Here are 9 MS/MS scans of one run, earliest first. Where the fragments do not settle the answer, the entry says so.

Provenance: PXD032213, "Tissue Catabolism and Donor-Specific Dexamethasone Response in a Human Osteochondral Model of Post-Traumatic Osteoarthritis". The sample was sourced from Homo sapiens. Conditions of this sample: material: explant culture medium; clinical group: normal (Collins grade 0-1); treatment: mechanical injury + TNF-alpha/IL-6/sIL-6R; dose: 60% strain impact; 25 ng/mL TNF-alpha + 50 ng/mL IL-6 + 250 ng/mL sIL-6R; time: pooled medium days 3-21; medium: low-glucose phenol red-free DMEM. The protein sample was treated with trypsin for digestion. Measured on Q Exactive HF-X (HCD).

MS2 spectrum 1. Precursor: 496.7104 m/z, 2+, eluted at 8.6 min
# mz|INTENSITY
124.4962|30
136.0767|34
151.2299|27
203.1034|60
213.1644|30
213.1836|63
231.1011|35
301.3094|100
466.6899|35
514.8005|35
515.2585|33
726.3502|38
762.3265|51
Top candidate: TESC[+57.0215]PDGAR
Certainty: highly likely, 90%
Also possible: none close
PTMs: carbamidomethylation on C4 | Precursor mass error: +3.4 ppm | Bond coverage: 2 of 8 | Protein's organism: Homo sapiens | Precursor neutral mass: 991.406 Da
Labelled peaks: y5+ 515.26, y7+ +SC[+57.0215] 762.33, b2+ +TE 231.10, a2+ 203.10

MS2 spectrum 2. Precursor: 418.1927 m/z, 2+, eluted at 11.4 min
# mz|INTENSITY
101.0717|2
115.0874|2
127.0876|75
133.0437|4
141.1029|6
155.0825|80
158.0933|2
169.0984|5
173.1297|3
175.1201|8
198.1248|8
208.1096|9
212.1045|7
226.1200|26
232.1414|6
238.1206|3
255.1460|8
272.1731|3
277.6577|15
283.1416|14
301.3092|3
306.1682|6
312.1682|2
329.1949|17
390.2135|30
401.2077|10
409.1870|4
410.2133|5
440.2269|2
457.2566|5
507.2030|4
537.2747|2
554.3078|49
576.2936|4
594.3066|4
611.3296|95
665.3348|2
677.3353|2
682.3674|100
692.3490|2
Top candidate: QSLC[+57.0215]DGR
Certainty: highly likely, 90%
Also possible: none close
PTMs: carbamidomethylation on C4 | Precursor mass error: +6.5 ppm | Bond coverage: 3 of 6 | Protein's organism: Homo sapiens | Precursor neutral mass: 834.371 Da
Labelled peaks: y1+ +R 175.12, y2+ +G 232.14, y4+ +C[+57.0215]D 507.20, y1-NH3+ 158.09, a1+ 101.07, precursor-H2O++ 409.19, Imm-C(cam) 133.04
Probable second peptide in the scan: GPAGPQGPR [z=2] - b2+ 155.08, b3+ 226.12, y2+ 272.17, b4+ 283.14, y3+ 329.19, y5+ 554.31, y6+ 611.33, y7+ 682.37

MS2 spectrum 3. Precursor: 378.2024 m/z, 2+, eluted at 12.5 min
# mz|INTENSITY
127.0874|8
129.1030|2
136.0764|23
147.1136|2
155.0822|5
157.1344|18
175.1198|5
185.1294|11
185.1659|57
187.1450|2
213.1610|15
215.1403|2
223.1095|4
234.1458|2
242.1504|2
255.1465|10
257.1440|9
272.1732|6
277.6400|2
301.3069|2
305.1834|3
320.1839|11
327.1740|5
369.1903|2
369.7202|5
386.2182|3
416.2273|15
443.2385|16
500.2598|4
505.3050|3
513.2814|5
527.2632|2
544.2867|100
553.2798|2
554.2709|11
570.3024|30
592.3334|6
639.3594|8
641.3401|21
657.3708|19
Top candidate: YSSLASK
Certainty: highly likely, 90%
Also possible: none close
PTMs: none | Precursor mass error: +5.5 ppm | Bond coverage: 5 of 6 | Protein's organism: Homo sapiens | Precursor neutral mass: 754.390 Da
Labelled peaks: y1+ +K 147.11, y2+ +S 234.15, y3+ +A 305.18, y5+ +SL 505.31, y6+ +S 592.33, y1-H2O+ 129.10, a2+ 223.11, Imm-Y 136.08

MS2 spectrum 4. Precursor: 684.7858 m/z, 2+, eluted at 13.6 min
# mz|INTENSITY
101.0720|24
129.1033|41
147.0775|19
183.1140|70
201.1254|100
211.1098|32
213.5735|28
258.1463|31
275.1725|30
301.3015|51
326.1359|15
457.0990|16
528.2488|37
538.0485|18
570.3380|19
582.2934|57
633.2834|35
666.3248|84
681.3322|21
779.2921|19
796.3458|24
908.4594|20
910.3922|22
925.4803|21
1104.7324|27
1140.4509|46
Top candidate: EVDDNYNEDQK
Certainty: almost certain, 99%
Also possible: none close
PTMs: none | Precursor mass error: +6.8 ppm | Bond coverage: 5 of 10 | Protein's organism: Homo sapiens | Precursor neutral mass: 1367.557 Da
Labelled peaks: y2+ +QK 275.17, y5+ +NED 633.28, y6+ +Y 796.35, y7+ +N 910.39, y9+ +DD 1140.45, y1-H2O+ 129.10, y2-NH3+ 258.15, b2-H2O+ 211.11, b3-H2O+ 326.14, a2+ 201.13, Imm-Q 101.07

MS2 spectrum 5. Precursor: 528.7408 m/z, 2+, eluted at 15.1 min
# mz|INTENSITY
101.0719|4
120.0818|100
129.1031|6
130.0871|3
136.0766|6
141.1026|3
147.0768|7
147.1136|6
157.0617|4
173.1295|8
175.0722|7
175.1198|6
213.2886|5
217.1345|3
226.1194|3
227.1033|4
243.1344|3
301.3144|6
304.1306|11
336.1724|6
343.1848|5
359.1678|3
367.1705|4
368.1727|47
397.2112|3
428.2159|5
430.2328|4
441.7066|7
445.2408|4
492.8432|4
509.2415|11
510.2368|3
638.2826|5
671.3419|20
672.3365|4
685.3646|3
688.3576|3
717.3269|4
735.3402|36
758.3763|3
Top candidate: SSFPETM[+15.9949]NK
Certainty: almost certain, 99%
Also possible: none close
PTMs: oxidation on M7 | Precursor mass error: +7.3 ppm | Bond coverage: 5 of 8 | Protein's organism: Homo sapiens | Precursor neutral mass: 1055.467 Da
Labelled peaks: y1+ +K 147.11, y4+ +TM[+15.9949]N 509.24, y5+ +E 638.28, y6+ +P 735.34, y6++ 368.17, y7++ +F 441.71, b2+ +SS 175.07, y1-H2O+ 129.10, y1-NH3+ 130.09, y4-CH4SO+ 445.24, y6-CH4SO+ 671.34, y6-H2O+ 717.33, y6-CH4SO++ 336.17, y6-H2O++ 359.17, b2-H2O+ 157.06, b3-H2O+ 304.13, a2+ 147.08, internal PE 227.10, Imm-F 120.08

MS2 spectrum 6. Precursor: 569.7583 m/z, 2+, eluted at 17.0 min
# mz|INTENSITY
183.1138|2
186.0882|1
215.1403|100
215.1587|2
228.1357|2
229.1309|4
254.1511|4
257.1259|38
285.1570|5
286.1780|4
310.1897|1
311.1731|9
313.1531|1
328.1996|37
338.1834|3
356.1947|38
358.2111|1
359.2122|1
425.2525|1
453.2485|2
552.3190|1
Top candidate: [-17.0265]-QDPPETSEPR
Certainty: about even, 60%
Also possible: none of these [about even, 40%]
Precursor neutral mass: 1137.502 Da
Labelled peaks: -

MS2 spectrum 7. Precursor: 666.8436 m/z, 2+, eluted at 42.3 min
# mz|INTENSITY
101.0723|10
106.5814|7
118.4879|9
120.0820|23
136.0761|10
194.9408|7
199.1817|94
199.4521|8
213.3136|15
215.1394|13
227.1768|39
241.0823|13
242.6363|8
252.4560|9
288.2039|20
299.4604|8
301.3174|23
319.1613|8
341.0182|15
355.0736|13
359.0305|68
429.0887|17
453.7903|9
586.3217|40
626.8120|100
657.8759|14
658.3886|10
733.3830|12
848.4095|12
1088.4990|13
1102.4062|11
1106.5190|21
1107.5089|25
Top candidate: LIEEDFPGIGDK
Certainty: highly likely, 90%
Also possible: none close
PTMs: none | Precursor mass error: +8.8 ppm | Bond coverage: 5 of 11 | Protein's organism: Homo sapiens | Precursor neutral mass: 1331.673 Da
Labelled peaks: y3+ +GDK 319.16, y6+ +PGI 586.32, y7+ +F 733.38, y8+ +D 848.41, y10+ +EE 1106.52, b2+ +LI 227.18, y10-H2O+ 1088.50, a2+ 199.18, Imm-F 120.08

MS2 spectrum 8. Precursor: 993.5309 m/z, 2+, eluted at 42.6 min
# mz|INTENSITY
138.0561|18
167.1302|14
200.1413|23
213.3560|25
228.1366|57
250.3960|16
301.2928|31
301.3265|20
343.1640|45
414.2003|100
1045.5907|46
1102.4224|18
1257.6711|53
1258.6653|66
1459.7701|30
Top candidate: NLDAITTPDPTTNASLLTK
Certainty: highly likely, 90%
Also possible: none close
PTMs: none | Precursor mass error: +7.8 ppm | Bond coverage: 6 of 18 | Protein's organism: Homo sapiens | Precursor neutral mass: 1985.047 Da
Labelled peaks: y10+ 1045.59, y12+ +PD 1257.67, y14+ +TT 1459.77, b2+ +NL 228.14, b3+ +D 343.16, b4+ +A 414.20, a2+ 200.14, y12+ isotope 1258.67

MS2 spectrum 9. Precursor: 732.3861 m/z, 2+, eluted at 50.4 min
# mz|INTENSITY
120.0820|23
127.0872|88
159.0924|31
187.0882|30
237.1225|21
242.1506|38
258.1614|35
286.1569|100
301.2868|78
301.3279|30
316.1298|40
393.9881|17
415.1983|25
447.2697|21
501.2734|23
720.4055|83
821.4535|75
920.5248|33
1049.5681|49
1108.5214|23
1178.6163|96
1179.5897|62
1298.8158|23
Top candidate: VWEEVTPLTFSR
Certainty: highly likely, 90%
Also possible: none close
PTMs: none | Precursor mass error: +8.2 ppm | Bond coverage: 5 of 11 | Precursor neutral mass: 1462.758 Da
Labelled peaks: y6+ 720.41, y7+ +T 821.45, y8+ +V 920.52, y9+ +E 1049.57, y10+ +E 1178.62, b2+ +VW 286.16, b3+ +E 415.20, a2+ 258.16, internal WE 316.13, Imm-F 120.08, Imm-W 159.09